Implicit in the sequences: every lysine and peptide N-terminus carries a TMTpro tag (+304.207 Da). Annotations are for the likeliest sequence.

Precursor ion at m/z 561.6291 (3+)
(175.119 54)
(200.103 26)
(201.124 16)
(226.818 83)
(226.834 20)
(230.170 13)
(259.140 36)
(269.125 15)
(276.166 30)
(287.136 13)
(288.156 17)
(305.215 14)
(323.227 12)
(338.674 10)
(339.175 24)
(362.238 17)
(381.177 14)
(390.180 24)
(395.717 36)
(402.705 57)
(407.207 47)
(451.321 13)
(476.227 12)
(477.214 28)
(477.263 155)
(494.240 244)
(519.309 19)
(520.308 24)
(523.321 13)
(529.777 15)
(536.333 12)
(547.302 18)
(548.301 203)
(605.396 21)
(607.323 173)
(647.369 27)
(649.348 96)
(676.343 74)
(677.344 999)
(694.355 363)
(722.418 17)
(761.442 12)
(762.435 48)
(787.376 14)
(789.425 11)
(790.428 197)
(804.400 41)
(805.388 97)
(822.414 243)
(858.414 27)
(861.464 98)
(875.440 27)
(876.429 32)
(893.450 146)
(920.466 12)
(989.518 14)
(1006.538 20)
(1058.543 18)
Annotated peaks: 175.119 [y1]; 200.103 [int. AQ]; 201.124 [int. SI]; 259.140 [y2-NH3]; 269.125 [int. AQS-H2O]; 276.166 [y2]; 287.136 [int. AQS]; 288.156 [int. SIS]; 305.215 [tag ion]; 338.674 [y6-H2O^2+]; 362.238 [b1]; 390.180 [y3-NH3]; 402.705 [y7-H2O^2+]; 407.207 [y3]; 476.227 [y4-H2O]; 477.214 [y4-NH3]; 477.263 [b2]; 494.240 [y4]; 520.308 [a3]; 548.301 [b3]; 607.323 [y5]; 649.348 [a4]; 676.343 [y6-H2O]; 677.344 [b4]; 694.355 [y6]; 762.435 [a5]; 790.428 [b5]; 804.400 [y7-H2O]; 805.388 [y7-NH3]; 822.414 [y7]; 861.464 [b6]; 875.440 [y8-H2O]; 876.429 [y8-NH3]; 893.450 [y8]; 989.518 [b7]; 1006.538 [y9]; 1058.543 [b8-H2O]
Interpretation: GDAELAQSISMTR (prob. 0.99)
Calculated mass: 1681.8630 Da; Measured neutral mass: 1681.865 Da; Stretches of unproven order: none

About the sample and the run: The protease used was trypsin. Mass spectrometer used: Orbitrap Fusion Lumos.